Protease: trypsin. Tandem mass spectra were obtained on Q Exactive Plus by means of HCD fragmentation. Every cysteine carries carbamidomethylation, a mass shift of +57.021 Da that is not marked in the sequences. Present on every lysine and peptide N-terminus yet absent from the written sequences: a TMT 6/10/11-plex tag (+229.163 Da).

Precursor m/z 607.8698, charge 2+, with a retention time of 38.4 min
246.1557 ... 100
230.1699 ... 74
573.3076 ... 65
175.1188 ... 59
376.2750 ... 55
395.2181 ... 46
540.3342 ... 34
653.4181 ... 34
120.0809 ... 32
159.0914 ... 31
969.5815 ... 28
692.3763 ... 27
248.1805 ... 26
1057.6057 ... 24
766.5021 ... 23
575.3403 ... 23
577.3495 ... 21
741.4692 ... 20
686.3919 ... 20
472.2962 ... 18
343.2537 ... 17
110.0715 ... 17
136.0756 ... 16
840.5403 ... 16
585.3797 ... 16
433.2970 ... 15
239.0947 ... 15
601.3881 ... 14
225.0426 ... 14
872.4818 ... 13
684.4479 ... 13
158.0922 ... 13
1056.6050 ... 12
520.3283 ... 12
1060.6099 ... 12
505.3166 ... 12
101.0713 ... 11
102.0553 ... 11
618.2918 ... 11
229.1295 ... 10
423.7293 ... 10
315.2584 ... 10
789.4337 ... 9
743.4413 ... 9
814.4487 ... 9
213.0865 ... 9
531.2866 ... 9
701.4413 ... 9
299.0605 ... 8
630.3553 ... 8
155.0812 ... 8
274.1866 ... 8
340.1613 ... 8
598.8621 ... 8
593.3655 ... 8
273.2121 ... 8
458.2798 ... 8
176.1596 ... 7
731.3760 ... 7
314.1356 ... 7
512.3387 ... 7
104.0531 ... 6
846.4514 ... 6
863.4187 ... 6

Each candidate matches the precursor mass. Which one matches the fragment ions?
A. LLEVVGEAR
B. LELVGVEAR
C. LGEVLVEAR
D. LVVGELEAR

LELVGVEAR, choice B.

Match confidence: 0.99
Peak assignments: E immonium = 102.0553; y1-NH3 = 158.0922; y1 = 175.1188; y2-NH3 = 229.1295; whole tag = 230.1699; y2 = 246.1557; a1 = 315.2584; b1 = 343.2537; b2 = 472.2962; y5 = 531.2866; b3 = 585.3797; p-H2O(2+) = 598.8621; y6 = 630.3553; b4 = 684.4479; b5 = 741.4692; y7 = 743.4413; b6 = 840.5403; y8 = 872.4818; b7 = 969.5815